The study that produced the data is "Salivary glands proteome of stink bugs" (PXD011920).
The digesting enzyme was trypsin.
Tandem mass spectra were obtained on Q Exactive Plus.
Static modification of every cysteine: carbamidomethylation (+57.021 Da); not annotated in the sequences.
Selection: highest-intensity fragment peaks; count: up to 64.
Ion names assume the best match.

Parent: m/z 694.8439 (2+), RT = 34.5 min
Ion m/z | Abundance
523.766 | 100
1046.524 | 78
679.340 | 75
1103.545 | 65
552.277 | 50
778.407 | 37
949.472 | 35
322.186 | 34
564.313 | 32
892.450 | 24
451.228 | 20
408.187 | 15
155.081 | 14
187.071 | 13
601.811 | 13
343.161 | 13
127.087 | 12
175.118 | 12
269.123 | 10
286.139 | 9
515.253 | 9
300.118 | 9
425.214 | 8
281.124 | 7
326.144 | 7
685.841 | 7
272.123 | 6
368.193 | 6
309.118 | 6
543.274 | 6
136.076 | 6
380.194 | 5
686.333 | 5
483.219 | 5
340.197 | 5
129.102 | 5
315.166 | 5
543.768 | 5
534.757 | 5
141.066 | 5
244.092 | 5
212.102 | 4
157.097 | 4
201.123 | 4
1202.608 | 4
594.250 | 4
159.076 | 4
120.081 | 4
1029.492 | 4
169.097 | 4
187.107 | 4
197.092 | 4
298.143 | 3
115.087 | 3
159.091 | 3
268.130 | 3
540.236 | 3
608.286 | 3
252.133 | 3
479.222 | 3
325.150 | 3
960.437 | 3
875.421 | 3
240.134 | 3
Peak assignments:
mz,ion
175.12,y1+ +R
322.19,y2+ +F
451.23,y3+ +E
564.31,y4+ +L
679.34,y5+ +D
778.41,y6+ +V
892.45,y7+ +N
949.47,y8+ +G
1046.52,y9+ +P
523.77,y9++
1103.55,y10+ +G
552.28,y10++
1202.61,y11+ +V
601.81,y11++
187.07,b2+ +AD
286.14,b3+ +V
343.16,b4+ +G
875.42,y7-NH3+
1029.49,y9-NH3+
515.25,y9-NH3++
543.27,y10-H2O++
543.77,y10-NH3++
268.13,b3-H2O+
325.15,b4-H2O+
479.22,b6-H2O+
594.25,b7-NH3+
159.08,a2+
315.17,a4+
685.84,parent-H2O++
686.33,parent-NH3++
127.09,int GP-CO
129.10,int VG-CO
155.08,int GP
157.10,int VG
212.10,int GPG
269.12,int PGN
272.12,int DVG
326.14,int GPGN
368.19,int PGNV
483.22,int PGNVD
120.08,immonium F
Best match: ADVGPGNVDLEFR
Posterior probability: 0.99
Other candidates: none
Modifications: none; Formula: C60H93N17O21; Monoisotopic mass: 1387.6732 Da; Share of listed intensity explained: 87%; Bonds covered: 11 of 12; Residues the ladder does not order: A1-D2